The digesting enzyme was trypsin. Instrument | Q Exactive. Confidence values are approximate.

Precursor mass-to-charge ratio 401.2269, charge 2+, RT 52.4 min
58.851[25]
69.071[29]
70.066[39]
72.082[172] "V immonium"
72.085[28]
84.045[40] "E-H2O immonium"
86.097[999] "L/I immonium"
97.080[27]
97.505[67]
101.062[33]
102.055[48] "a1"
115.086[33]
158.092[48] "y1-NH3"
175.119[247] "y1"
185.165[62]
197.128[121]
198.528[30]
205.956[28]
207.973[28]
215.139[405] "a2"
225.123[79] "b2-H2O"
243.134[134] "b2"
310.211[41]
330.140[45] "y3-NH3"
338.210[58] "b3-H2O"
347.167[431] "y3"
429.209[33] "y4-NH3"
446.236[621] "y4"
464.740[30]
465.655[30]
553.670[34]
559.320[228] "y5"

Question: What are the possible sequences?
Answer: ELIVGDR
How sure: 95%

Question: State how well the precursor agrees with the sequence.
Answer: We calculate m/z 401.2269, so the error is 0.0 ppm.

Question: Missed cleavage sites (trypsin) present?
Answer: No missed cleavages.